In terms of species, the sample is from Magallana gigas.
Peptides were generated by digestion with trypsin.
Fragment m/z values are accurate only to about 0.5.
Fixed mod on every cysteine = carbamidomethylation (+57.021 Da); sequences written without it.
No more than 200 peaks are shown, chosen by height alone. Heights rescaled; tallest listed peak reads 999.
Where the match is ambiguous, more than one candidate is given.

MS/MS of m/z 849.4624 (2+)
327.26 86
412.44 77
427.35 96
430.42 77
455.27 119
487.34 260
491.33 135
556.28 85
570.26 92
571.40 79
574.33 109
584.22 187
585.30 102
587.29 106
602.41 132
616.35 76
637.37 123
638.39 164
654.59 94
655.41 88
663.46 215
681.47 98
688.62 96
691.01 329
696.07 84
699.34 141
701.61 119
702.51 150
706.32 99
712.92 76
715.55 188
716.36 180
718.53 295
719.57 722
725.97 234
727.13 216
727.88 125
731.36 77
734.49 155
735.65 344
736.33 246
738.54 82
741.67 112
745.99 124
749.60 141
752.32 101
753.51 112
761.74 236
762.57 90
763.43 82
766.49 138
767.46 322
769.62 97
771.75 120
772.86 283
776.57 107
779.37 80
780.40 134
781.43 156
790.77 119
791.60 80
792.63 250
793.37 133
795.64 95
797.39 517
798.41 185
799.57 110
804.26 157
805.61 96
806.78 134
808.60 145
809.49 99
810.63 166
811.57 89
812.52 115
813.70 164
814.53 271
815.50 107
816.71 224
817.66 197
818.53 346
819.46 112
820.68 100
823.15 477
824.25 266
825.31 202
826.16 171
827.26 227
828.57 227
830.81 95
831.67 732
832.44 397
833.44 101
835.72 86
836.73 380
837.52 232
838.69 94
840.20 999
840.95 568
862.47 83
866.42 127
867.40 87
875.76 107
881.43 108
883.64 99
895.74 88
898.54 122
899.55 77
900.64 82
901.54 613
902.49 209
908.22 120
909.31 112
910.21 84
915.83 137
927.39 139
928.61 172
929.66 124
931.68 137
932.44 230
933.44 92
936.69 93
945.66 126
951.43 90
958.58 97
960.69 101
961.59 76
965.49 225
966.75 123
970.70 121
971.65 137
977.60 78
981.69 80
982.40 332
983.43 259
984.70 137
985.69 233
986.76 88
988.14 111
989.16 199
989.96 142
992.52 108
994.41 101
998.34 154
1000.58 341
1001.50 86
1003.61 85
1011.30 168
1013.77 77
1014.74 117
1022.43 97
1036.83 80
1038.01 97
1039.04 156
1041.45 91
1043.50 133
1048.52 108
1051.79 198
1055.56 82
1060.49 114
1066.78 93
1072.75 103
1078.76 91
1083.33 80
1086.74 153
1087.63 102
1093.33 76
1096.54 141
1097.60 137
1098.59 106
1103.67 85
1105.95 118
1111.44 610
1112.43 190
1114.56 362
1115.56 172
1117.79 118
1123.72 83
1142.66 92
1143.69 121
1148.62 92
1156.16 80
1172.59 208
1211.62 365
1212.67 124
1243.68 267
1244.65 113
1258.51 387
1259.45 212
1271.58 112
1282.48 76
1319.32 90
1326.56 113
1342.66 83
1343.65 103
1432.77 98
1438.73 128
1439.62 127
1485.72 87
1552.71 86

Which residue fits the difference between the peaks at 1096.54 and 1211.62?
The spacing of 115.08 matches aspartate (D), whose residue mass is 115.03.

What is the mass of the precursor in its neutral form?
Evaluating 2 × (m/z − 1.00728) gives 1696.910 Da.

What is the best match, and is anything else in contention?
LFGHENVSVLDGGLIK (near certain, 99%)

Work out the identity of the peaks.
p-H2O++ (840.20), y14++ (719.57), y9 (901.54), b7 (797.39), b11 (1211.62), y11 (1114.56), y10 (1000.58), y13++ (691.01), y8 (814.53), y12 (1243.68), y5 (487.34), b9-H2O (965.49), y9 iso1 (902.49), b5 (584.22), b7 iso1 (798.41), y11 iso1 (1115.56), b10 (1096.54), b7-NH3 (780.40), y6 (602.41), b14 (1438.73), b8-H2O (866.42), b14 iso1 (1439.62), b11 iso1 (1212.67), b4 (455.27), y12 iso1 (1244.65), y8 iso1 (815.50), y10 iso1 (1001.50), a5 (556.28), b7-H2O (779.37), y4 (430.42), y4-H2O (412.44)

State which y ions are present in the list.
y4, y5, y6, y8, y9, y10, y11, y12, y13 and y14.